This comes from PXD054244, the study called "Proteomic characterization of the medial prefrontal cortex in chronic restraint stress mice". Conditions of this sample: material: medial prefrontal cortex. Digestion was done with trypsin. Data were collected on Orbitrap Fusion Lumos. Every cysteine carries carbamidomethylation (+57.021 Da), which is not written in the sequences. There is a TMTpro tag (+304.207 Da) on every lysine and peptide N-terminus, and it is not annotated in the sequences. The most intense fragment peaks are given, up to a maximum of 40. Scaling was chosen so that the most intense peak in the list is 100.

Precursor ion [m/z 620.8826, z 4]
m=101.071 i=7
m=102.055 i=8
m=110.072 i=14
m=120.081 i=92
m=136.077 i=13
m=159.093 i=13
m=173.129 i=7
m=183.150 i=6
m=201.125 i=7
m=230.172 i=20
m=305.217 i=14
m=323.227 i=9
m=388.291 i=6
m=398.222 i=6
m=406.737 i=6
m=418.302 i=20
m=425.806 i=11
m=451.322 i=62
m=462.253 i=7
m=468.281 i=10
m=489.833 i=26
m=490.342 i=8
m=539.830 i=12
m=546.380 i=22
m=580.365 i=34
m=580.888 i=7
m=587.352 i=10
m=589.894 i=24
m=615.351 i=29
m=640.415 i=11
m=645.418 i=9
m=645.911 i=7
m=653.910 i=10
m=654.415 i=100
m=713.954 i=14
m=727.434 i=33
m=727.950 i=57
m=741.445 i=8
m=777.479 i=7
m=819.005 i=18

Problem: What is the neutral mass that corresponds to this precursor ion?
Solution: Subtract 1.00728 from the m/z and multiply the result by 4: 2479.501 Da.

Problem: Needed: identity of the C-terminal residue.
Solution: Lysine [K].

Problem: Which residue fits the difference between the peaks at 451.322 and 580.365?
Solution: The gap amounts to 129.043; the matching residue is glutamate (E) at residue mass 129.043.

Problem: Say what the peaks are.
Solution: 451.322 (y1 +K), 580.365 (y2 +E), 727.434 (y3 +F), 587.352 (y7(2+)), 425.806 (b2(2+) +KL), 489.833 (b3(2+) +Q), 546.380 (b4(2+) +L), 589.894 (b5(2+) +S), 654.415 (b6(2+) +E), 727.950 (b7(2+) +F), 777.479 (b8(2+) +V), 580.888 (b5-H2O(2+)), 819.005 (b9-H2O(2+)), 173.129 (int(LS-CO)), 201.125 (int(LS)), 101.071 (imm(Q)), 102.055 (imm(E)), 120.081 (imm(F)), 305.217 (intact tag)

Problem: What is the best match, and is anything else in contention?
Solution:
#1 KLQLSEFVTVFEK (confident, 99%)

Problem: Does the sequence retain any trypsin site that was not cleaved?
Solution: n = 1; after K1.

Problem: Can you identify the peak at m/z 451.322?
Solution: m/z 451.322: y1, the last residue (K), charge 1+.

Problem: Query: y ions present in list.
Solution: y1, y2, y3 and y7.

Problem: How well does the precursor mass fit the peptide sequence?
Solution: Against the calculated m/z of 620.8791, the error is +5.7 ppm.